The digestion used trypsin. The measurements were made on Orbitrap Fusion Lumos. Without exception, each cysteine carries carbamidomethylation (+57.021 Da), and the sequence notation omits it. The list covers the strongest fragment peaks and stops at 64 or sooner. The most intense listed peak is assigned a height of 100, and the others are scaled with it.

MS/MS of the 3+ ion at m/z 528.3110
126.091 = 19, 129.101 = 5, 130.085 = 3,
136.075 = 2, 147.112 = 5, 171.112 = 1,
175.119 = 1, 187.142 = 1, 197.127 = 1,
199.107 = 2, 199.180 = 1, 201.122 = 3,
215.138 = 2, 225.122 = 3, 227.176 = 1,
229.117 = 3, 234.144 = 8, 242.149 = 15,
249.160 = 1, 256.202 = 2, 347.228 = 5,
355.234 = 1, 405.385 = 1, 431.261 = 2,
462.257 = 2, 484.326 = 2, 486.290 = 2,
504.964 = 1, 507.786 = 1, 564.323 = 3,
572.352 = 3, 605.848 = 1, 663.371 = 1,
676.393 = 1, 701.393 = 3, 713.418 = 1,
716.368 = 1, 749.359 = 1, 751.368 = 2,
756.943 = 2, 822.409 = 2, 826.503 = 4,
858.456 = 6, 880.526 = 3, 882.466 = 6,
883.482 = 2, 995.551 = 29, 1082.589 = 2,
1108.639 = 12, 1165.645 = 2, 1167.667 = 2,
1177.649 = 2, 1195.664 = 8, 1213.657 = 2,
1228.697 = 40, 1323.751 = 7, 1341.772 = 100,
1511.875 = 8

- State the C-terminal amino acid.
  Lysine (K)

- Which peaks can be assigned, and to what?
  147.11 y1 | 234.14 y2 | 347.23 y3 | 462.26 y4 | 858.46 y8 | 507.79 y9^2 | 564.32 y10^2 | 1228.70 y11 | 1341.77 y12 | 1511.88 y13 | 242.15 b2 | 355.23 b3 | 129.10 y1-18 | 130.09 y1-17 | 605.85 y11-18^2 | 1323.75 y12-18 | 225.12 b2-17 | 171.11 internal-VA | 187.14 internal-LT-28 | 197.13 internal-PV | 201.12 internal-LS | 215.14 internal-LT | 229.12 internal-DL | 484.33 internal-LTLR | 126.09 Imm-K(ac)-17

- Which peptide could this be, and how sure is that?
  AK[+42.0106]LTLRPVAEDLSK 85%